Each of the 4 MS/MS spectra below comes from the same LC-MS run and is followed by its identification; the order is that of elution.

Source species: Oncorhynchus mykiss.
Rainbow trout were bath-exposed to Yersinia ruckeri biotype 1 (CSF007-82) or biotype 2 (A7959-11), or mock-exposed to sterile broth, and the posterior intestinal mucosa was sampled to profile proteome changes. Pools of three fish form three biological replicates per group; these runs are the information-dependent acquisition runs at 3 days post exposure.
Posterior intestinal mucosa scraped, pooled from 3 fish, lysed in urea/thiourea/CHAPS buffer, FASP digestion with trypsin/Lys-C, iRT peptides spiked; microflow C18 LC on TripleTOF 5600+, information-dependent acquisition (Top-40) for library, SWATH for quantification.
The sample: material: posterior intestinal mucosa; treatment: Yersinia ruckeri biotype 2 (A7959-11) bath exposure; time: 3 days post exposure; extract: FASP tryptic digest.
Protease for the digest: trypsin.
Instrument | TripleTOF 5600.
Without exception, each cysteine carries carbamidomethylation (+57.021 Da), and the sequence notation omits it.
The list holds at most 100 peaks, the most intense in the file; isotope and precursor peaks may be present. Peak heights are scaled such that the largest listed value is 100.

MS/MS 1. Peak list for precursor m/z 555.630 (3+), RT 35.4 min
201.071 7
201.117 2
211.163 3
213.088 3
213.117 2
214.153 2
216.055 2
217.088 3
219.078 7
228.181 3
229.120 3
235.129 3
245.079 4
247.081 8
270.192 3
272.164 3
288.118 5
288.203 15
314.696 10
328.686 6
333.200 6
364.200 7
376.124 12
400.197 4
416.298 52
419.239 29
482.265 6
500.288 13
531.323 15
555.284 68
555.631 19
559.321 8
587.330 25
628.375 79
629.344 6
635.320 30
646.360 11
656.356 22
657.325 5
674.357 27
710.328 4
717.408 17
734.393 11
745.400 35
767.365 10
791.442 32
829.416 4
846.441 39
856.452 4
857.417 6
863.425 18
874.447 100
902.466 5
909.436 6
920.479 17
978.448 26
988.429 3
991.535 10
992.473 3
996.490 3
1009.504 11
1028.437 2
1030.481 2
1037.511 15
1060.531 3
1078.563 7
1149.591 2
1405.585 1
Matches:
1. RVYPASAEYPDLRK | 0.99
Mods: none; Explained intensity: 60%; Measured neutral mass: 1663.868 Da
Ions assigned: 201.117 (b_3-H2O(2+)), 213.088 (PD internal), 228.181 (a_2), 229.120 (DL internal), 270.192 (LR internal), 288.118 (SAE internal), 314.696 (y_5(2+)), 328.686 (b_6-H2O(2+)), 364.200 (b_7-H2O(2+)), 416.298 (y_3), 419.239 (b_3), 531.323 (y_4), 555.631 (parent(3+)), 587.330 (b_5), 628.375 (y_5), 656.356 (b_6-H2O), 657.325 (b_6-NH3), 674.357 (b_6), 717.408 (a_7), 745.400 (b_7), 791.442 (y_6), 857.417 (b_8-NH3), 874.447 (b_8), 902.466 (y_7-H2O), 920.479 (y_7), 991.535 (y_8), 1037.511 (b_9), 1060.531 (y_9-H2O), 1078.563 (y_9), 1149.591 (y_10)

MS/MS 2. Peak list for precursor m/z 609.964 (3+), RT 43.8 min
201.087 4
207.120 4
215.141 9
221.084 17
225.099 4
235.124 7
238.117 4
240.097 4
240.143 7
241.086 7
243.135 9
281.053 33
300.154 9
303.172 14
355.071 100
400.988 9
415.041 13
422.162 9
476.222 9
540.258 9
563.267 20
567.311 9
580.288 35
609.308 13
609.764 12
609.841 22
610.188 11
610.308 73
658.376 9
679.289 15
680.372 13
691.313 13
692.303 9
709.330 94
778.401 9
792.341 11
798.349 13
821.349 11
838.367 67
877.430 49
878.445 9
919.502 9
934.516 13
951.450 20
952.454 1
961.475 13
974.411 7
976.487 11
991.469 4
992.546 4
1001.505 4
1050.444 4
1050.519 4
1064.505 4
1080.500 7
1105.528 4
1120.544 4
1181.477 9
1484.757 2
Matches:
1. VVKEYEELEENYQR | 0.90
Mods: none; Explained intensity: 39%; Measured neutral mass: 1826.870 Da
Ions assigned: 215.141 (EL-CO internal), 243.135 (EL internal), 303.172 (y_2), 476.222 (y_7(2+)), 563.267 (y_4-NH3), 580.288 (y_4), 691.313 (y_5-H2O), 692.303 (y_5-NH3), 709.330 (y_5), 821.349 (y_6-NH3), 838.367 (y_6), 877.430 (b_7), 951.450 (y_7), 952.454 (y_7 isotope), 1080.500 (y_8)

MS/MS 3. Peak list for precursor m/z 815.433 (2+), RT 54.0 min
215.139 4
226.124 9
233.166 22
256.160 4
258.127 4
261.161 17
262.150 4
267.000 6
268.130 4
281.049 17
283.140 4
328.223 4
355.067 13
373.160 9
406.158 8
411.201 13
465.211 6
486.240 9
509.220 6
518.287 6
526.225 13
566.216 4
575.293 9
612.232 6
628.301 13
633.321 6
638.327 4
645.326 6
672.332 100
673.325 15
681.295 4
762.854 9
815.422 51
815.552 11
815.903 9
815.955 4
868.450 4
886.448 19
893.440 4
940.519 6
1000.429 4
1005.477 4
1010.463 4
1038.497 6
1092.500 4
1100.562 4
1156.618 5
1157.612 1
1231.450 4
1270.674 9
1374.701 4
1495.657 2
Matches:
1. FLVNGNVTIPGQQDK | 0.90
Mods: none; Explained intensity: 44%; Measured neutral mass: 1628.851 Da
Ions assigned: 215.139 (TI internal), 233.166 (a_2), 261.161 (b_2), 283.140 (PGQ internal), 411.201 (PGQQ internal), 526.225 (PGQQD internal), 628.301 (b_6-NH3), 645.326 (b_6), 672.332 (y_6), 868.450 (y_8-H2O), 886.448 (y_8), 940.519 (b_9-H2O), 1156.618 (y_11), 1157.612 (y_11 isotope)

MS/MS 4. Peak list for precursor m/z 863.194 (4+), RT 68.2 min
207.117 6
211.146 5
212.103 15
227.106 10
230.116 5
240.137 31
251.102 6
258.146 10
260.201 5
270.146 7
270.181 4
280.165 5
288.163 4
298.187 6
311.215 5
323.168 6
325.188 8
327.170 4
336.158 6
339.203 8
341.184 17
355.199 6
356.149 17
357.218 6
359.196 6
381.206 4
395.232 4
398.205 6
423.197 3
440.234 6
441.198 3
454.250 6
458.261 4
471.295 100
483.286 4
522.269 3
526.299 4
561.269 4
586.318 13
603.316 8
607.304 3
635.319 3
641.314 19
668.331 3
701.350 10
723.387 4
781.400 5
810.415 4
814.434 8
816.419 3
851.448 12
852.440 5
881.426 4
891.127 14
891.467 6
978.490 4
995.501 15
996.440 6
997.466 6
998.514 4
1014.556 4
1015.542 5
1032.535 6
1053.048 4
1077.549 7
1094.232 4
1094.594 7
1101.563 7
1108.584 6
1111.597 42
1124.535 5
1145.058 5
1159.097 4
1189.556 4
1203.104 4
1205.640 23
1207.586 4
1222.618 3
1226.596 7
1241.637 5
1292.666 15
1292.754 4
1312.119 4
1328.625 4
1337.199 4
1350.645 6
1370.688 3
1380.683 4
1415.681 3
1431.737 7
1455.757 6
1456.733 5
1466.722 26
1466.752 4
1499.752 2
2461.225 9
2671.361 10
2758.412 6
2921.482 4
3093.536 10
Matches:
1. GISVTAYSPLGSPDRPWAKPEEPSLLDDPNIK | 0.99
Mods: none; Explained intensity: 53%; Measured neutral mass: 3448.747 Da
Ions assigned: 211.146 (PL internal), 212.103 (PN internal), 240.137 (b_3-H2O), 251.102 (YS internal), 258.146 (b_3), 260.201 (y_2), 325.188 (PNI internal), 336.158 (TAY internal), 339.203 (b_4-H2O), 355.199 (KPE internal), 356.149 (PEE internal), 357.218 (b_4), 359.196 (SVTA internal), 441.198 (LDDP internal), 458.261 (b_5), 471.295 (y_4), 586.318 (y_5), 641.314 (PSLLDD internal), 701.350 (y_6), 814.434 (y_7), 891.127 (y_24(3+)), 891.467 (y_24(3+) isotope), 1014.556 (y_9), 1032.535 (b_20-NH3(2+)), 1053.048 (y_18(2+)), 1094.594 (y_10-NH3), 1101.563 (y_19-H2O(2+)), 1111.597 (y_10), 1159.097 (y_20(2+)), 1222.618 (y_11-H2O), 1370.688 (y_25-H2O(2+)), 1466.752 (y_13), 2461.225 (y_22), 2671.361 (y_24), 2758.412 (y_25), 2921.482 (y_26), 3093.536 (y_28)